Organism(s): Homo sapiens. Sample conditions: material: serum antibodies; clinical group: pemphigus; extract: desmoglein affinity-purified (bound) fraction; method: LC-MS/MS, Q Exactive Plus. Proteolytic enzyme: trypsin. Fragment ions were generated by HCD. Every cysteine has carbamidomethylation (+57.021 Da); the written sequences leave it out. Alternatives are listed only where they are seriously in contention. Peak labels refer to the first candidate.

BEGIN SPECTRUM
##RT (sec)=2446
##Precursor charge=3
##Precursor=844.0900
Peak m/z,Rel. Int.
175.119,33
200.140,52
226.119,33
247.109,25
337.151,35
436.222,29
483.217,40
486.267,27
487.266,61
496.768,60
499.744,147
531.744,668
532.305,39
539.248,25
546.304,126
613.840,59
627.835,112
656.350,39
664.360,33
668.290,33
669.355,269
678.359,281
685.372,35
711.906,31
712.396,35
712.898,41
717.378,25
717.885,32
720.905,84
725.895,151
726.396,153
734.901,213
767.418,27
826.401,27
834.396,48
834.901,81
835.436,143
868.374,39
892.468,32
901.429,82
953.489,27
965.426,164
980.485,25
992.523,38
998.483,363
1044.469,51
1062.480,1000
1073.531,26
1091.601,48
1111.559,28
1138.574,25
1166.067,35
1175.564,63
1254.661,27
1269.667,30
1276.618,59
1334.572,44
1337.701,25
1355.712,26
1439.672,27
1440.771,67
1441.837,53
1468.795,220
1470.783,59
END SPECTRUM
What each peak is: 200.140 is b(2), 226.119 is int(QP), 483.217 is y(8)++, 496.768 is b(9)++, 499.744 is y(9)-CH4SO++, 531.744 is y(9)++, 539.248 is int(PPSQE), 546.304 is b(10)++, 627.835 is b(11)++, 668.290 is int(PPSQEE), 669.355 is b(12)-H2O++, 678.359 is b(12)++, 725.895 is b(13)-H2O++, 726.396 is b(13)-H2O++ M+1, 734.901 is b(13)++, 767.418 is b(7), 868.374 is y(7), 901.429 is y(8)-CH4SO, 965.426 is y(8), 992.523 is b(9), 998.483 is y(9)-CH4SO, 1044.469 is y(9)-H2O, 1062.480 is y(9), 1073.531 is y(18)++, 1091.601 is b(10), 1111.559 is y(10)-CH4SO, 1166.067 is y(20)++, 1175.564 is y(10), 1254.661 is b(11), 1276.618 is y(11), 1337.701 is b(12)-H2O, 1355.712 is b(12), 1439.672 is y(12), 1468.795 is b(13)
Candidates, best first: {"AKGQPREPQVYTLPPSQEEM(ox)TK": 0.90}
Molecular formula: C109H176N30O37S
Calculated mass: 2529.2533 Da
Precursor error: -2.0 ppm
Intensity explained: 78%
Cleavages seen: 10 of 21
Protein: Immunoglobulin heavy constant gamma 4 (IGHG4, P01861)
Observed mass: 2529.248 Da
Order not fixed by the main ion series: A1-K2, G3-Q4, P5-E7, P8-Q9, S16-K22